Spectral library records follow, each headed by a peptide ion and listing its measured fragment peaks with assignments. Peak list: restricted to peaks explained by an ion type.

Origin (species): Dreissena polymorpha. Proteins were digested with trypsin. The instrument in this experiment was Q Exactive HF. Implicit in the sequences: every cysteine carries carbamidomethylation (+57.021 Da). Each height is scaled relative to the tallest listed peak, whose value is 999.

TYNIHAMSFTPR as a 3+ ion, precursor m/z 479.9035
104.0534	62	imm(M)
110.0716	792	imm(H)
112.0876	39	imm(R-NH3)
120.0810	643	imm(F)
136.0757	903	imm(Y)
175.1192	232	y1
181.1087	61	int(HA-CO)
209.1039	287	int(HA)
237.1234	999	a2
251.1500	73	int(IH)
255.1450	197	y2-NH3
265.1190	54	b2
272.1711	145	y2
278.1122	133	int(YN)
365.1946	114	int(NIH)
373.2188	53	y3
473.7325	247	y8^2+
587.3017	51	y10^2+
589.3105	157	y5-H2O
607.3198	274	y5
700.3472	53	b6
738.3637	402	y6
809.3990	673	y7
946.4611	255	y8
How sure: firm, 99%

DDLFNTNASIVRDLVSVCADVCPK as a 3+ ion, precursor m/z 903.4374
203.0660	186	a2
216.0977	119	int(NT)
226.1543	216	y2-H2O
229.1181	60	int(DL)
231.0608	486	b2
244.1658	999	y2
260.1065	69	int(VC)
262.1187	68	int(FN)
344.1451	789	b3
347.1008	271	int(CAD)
386.1852	125	y3-H2O
387.1735	70	y3-NH3
404.1964	780	y3
446.1696	152	int(VCAD)
503.2661	443	y4
618.2915	189	y5
689.3281	160	y6
849.3581	483	y7
857.4450	63	y15-NH3^2+
909.4568	682	y16^2+
948.4252	137	y8
1002.0013	202	y18^2+
1035.4619	531	y9
1052.5312	184	y19^2+
1100.5443	115	y20-H2O^2+
1109.5593	423	y20^2+
1134.5375	208	y10
1174.5627	63	y21-NH3^2+
1183.0847	135	y21^2+
1183.5907	274	y21^2+ isotope
1461.6846	146	b13
How sure: firm, 99%

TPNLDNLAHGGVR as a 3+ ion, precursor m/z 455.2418
110.0716	810	imm(H)
112.0871	74	imm(R-NH3)
129.1021	999	int(GV-CO)
157.0979	60	int(GV)
158.0925	63	y1-NH3
171.1131	284	a2
175.1189	655	y1
184.1085	60	int(PN-CO)
199.1074	106	b2
200.1390	593	int(NL-CO)
212.1024	256	int(PN)
228.1346	235	int(NL)
230.0776	73	int(DN)
263.1483	475	y5^2+
298.6683	83	y6^2+
331.2093	81	y3
343.1638	186	int(NLD)
388.2302	750	y4
412.2276	64	y8^2+
421.5597	223	y12^3+
469.7424	96	y9^2+
525.2897	711	y5
574.7930	88	y11-NH3^2+
583.3115	90	y11^2+
596.3265	673	y6
709.4089	184	y7
823.4511	100	y8
938.4815	345	y9
How sure: firm, 99%